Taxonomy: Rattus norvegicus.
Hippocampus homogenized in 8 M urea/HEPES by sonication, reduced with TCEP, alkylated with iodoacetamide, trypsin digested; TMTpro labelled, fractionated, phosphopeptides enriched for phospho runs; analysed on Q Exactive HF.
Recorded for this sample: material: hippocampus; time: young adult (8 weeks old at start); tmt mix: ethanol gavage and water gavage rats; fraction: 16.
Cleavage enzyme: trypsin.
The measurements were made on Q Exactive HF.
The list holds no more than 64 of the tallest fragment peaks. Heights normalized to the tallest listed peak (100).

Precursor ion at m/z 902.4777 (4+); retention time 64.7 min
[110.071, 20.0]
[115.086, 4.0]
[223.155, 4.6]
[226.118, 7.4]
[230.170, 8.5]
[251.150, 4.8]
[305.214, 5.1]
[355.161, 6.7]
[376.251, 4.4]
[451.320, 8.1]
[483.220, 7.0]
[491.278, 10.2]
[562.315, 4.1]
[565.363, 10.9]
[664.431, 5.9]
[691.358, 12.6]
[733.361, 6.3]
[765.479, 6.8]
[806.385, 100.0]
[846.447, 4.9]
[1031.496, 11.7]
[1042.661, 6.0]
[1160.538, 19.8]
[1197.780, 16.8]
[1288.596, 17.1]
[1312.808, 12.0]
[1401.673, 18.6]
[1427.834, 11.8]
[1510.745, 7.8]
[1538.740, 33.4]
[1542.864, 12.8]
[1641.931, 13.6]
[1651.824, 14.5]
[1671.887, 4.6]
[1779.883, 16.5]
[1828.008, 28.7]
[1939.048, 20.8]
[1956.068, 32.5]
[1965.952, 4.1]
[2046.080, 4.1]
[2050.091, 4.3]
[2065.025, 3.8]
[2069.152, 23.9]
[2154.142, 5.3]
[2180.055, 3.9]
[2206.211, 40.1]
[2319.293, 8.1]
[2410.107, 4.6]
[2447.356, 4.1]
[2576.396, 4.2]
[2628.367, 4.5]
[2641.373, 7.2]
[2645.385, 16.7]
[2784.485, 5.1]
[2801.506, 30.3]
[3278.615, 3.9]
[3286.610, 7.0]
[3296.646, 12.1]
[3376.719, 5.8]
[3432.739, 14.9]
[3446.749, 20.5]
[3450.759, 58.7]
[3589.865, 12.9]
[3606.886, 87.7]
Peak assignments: 451.320: y1 | 565.363: y2 | 664.431: y3 | 765.479: y4 | 1197.780: y5 | 1312.808: y6 | 1427.834: y7 | 1542.864: y8 | 1641.931: y9 | 1828.008: y10 | 1956.068: y11 | 2069.152: y12 | 2206.211: y13 | 2319.293: y14 | 2447.356: y15 | 2576.396: y16 | 2801.506: y18 | 376.251: b1 | 491.278: b2 | 562.315: b3 | 691.358: b4 | 806.385: b5 | 1031.496: b7 | 1160.538: b8 | 1288.596: b9 | 1401.673: b10 | 1538.740: b11 | 1651.824: b12 | 1779.883: b13 | 1965.952: b14 | 2065.025: b15 | 2180.055: b16 | 2410.107: b18 | 1939.048: y11-NH3 | 2784.485: y18-NH3 | 1510.745: a11 | 3606.886: precursor | 223.155: IH-CO internal | 226.118: PQ internal | 251.150: IH internal | 355.161: PQE internal | 483.220: PQEQ internal | 733.361: PQEQIH internal | 110.071: H immonium | 305.214: whole tag
Best candidate: [TMTpro]-ADAEDPQEQIHIQWVDDDK[TMTpro]TVNK[TMTpro]
Est. probability: 99%
Runners-up: none close
Elemental formula: C139[13C]21H251N35[15N]6O52
Share of listed intensity explained: 78%
Backbone bonds with an ion: 21 of 22
Measured neutral mass: 3605.882 Da